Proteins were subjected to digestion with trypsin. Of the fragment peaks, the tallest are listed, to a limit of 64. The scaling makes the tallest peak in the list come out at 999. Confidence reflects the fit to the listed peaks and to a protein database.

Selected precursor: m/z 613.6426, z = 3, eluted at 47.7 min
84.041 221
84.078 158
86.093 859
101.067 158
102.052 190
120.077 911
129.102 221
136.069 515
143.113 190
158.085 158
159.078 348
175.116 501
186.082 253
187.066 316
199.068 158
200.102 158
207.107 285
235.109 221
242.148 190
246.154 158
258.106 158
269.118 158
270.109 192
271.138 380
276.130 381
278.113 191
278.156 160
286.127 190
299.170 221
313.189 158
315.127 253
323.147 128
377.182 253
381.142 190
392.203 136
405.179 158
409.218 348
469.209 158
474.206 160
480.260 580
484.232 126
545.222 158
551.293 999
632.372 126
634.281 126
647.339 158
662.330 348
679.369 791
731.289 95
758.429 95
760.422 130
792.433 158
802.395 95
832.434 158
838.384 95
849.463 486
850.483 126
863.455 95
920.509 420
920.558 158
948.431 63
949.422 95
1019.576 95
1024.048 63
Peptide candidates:
1. GEFQADTAVAGLQAAYAR [99%]
Modifications: none; Calculated mass: 1837.8959 Da; Measured neutral mass: 1837.906 Da; Residues the ladder does not order: G1-E2, F3-A8
Annotated peaks:
84.041 221 none
84.078 158 none
86.093 859 none
101.067 158 none
102.052 190 imm(E)
120.077 911 none
129.102 221 none
136.069 515 none
143.113 190 none
158.085 158 none
159.078 348 a2
175.116 501 y1
186.082 253 none
187.066 316 b2
199.068 158 none
200.102 158 none
207.107 285 none
235.109 221 none
242.148 190 internal AVA
246.154 158 y2
258.106 158 none
269.118 158 none
270.109 192 none
271.138 380 internal QAA
276.130 381 none
278.113 191 none
278.156 160 none
286.127 190 none
299.170 221 internal GLQ
313.189 158 internal LQA
315.127 253 internal QAD
323.147 128 none
377.182 253 internal AAYA
381.142 190 none
392.203 136 y3-NH3
405.179 158 internal EFQ
409.218 348 y3
469.209 158 none
474.206 160 none
480.260 580 y4
484.232 126 none
545.222 158 none
551.293 999 y5
632.372 126 none
634.281 126 none
647.339 158 none
662.330 348 y6-NH3
679.369 791 y6
731.289 95 b7-H2O
758.429 95 none
760.422 130 none
792.433 158 y7
802.395 95 none
832.434 158 y8-NH3
838.384 95 none
849.463 486 y8
850.483 126 none
863.455 95 none
920.509 420 y9
920.558 158 none
948.431 63 none
949.422 95 none
1019.576 95 y10
1024.048 63 none